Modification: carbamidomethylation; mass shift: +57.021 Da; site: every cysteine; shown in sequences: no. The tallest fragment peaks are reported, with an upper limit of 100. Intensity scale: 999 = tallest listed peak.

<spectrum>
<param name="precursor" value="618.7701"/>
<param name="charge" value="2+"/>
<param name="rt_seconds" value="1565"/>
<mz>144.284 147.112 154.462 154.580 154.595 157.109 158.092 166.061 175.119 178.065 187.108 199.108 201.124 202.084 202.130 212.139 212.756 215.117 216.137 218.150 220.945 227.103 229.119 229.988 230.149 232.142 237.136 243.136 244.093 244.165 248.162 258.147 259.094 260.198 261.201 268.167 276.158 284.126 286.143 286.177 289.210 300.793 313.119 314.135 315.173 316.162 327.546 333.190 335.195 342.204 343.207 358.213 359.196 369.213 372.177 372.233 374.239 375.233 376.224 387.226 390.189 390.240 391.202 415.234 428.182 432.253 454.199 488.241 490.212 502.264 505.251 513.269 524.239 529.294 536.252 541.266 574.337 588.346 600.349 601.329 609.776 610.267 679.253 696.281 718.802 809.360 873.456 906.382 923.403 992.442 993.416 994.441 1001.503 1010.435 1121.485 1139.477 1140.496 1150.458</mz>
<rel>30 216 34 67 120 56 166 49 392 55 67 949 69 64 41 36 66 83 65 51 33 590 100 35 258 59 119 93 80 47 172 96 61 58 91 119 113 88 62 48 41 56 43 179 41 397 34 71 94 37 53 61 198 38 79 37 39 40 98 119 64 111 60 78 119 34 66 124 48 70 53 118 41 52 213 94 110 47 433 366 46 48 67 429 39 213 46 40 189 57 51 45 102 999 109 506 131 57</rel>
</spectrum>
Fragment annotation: 147.112: y1 +K; 248.162: y2 +T; 376.224: y3 +Q; 536.252: y4 +C; 696.281: y5 +C; 809.360: y6 +L; 923.403: y7 +N; 1010.435: y8 +S; 1139.477: y9 +E; 227.103: b2 +PE; 314.135: b3 +S; 428.182: b4 +N; 541.266: b5 +L; 230.149: y2-H2O; 358.213: y3-H2O; 359.196: y3-NH3; 679.253: y5-NH3; 906.382: y7-NH3; 992.442: y8-H2O; 993.416: y8-NH3; 1121.485: y9-H2O; 524.239: b5-NH3; 199.108: a2; 286.143: a3; 513.269: a5; 609.776: precursor-H2O²⁺; 610.267: precursor-NH3²⁺; 202.084: int(SN)
Ranking:
1) PESNLCCQTK, probability 99%
Modified residues: only the fixed ones | Theoretical neutral mass: 1235.5275 Da | Error: -1.5 ppm | Matched intensity: 51% | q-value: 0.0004 | Peptide ends: one end was not made by the enzyme

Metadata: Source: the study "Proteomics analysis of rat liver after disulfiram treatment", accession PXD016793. Sample origin: Rattus norvegicus. Experimental condition: strain: Sprague-Dawley; material: liver; treatment: none (standard diet alone); dose: 0 mg/kg body weight; medium: standard diet; time: 12 weeks. Digest: trypsin. The peptide ions were fragmented by HCD; the mass spectrometer was Q Exactive.